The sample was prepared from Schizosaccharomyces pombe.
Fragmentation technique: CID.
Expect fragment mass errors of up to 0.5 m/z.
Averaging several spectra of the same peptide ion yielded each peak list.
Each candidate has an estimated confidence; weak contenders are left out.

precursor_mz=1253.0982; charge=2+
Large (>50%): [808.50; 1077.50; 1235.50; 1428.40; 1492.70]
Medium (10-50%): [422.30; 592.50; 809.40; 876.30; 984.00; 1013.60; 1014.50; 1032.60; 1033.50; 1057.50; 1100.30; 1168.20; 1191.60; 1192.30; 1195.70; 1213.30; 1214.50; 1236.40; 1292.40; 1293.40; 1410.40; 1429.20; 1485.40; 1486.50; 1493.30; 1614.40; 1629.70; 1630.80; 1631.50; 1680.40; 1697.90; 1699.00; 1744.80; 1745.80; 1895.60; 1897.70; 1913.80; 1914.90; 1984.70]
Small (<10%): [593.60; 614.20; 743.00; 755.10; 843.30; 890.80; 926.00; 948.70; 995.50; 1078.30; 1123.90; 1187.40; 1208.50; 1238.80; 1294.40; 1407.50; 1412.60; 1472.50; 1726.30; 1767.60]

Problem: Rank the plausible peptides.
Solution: AVAAETAFDHSITNGPDSEAVFQK
Certainty: 0.99
Competing matches: n/a

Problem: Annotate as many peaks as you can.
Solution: 808.50 = y7, 1428.40 = b14, 1077.50 = y10, 1492.70 = y14, 1629.70 = y15, 1213.30 = b12, 1699.00 = b17 M+1, 1630.80 = y15 M+1, 1292.40 = y12, 1697.90 = b17, 1191.60 = y11, 1100.30 = b11, 1744.80 = y16, 1293.40 = y12 M+1, 1745.80 = y16 M+1, 1013.60 = b10, 1984.70 = b20, 1485.40 = b15, 1914.90 = b19 M+1, 1214.50 = b12 M+1, 809.40 = y7 M+1, 1913.80 = b19, 1032.60 = y19++, 1168.20 = y22++, 1486.50 = b15 M+1, 1014.50 = b10 M+1, 422.30 = y3, 876.30 = b9, 592.50 = y5, 1078.30 = y10 M+1, 614.20 = b7, 1208.50 = y23-H2O++, 995.50 = b10-H2O, 1767.60 = b18-NH3